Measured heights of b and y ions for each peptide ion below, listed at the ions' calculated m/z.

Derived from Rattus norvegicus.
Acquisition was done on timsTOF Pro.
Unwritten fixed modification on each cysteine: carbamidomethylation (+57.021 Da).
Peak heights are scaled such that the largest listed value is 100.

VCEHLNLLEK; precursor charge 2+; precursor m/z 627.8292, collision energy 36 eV
260.106   11% "b(2)"
276.155   38% "y(2)"
389.149   29% "b(3)"
389.239   49% "y(3)"
502.324   14% "y(4)"
526.208   64% "b(4)"
616.366   61% "y(5)"
639.292   100% "b(5)"
729.451   100% "y(6)"
753.335   86% "b(6)"
866.419   89% "b(7)"
866.509   43% "y(7)"
979.503   93% "b(8)"
995.552   52% "y(8)"
1108.546   21% "b(9)"
1155.583   37% "y(9)"

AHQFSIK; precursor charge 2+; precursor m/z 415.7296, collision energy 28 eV
337.162   46% "b(3)"
347.229   21% "y(3)"
484.230   50% "b(4)"
494.297   62% "y(4)"
571.262   84% "b(5)"
622.356   100% "y(5)"
684.346   41% "b(6)"
759.415   55% "y(6)"

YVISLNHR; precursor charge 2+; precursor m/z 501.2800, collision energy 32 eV
376.223   8% "b(3)"
463.255   30% "b(4)"
539.305   29% "y(4)"
626.337   100% "y(5)"
739.421   88% "y(6)"
838.489   29% "y(7)"

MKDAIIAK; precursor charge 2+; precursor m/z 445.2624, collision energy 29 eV
218.150   73% "y(2)"
331.234   39% "y(3)"
375.170   29% "b(3)"
444.318   46% "y(4)"
446.207   48% "b(4)"
515.355   71% "y(5)"
559.291   15% "b(5)"
630.382   74% "y(6)"
672.375   37% "b(6)"
758.477   100% "y(7)"

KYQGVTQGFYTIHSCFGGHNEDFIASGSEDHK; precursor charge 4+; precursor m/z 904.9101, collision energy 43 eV
399.199   27% "y(3)"
477.246   100% "b(4)"
576.314   63% "b(5)"
672.295   66% "y(6)"
759.327   55% "y(7)"
762.386   49% "b(13)^2+"
793.348   12% "y(14)^2+"
805.902   88% "b(14)^2+"
821.858   77% "y(15)^2+"
830.364   61% "y(8)"
987.962   75% "b(17)^2+"
1009.510   21% "b(9)"
1047.435   63% "y(19)^2+"
1085.002   41% "b(19)^2+"
1090.516   53% "y(10)"
1115.964   86% "y(20)^2+"
1205.543   44% "y(11)"
1206.545   37% "b(21)^2+"
1273.621   20% "b(11)"
1304.562   43% "y(23)^2+"
1570.694   72% "y(28)^2+"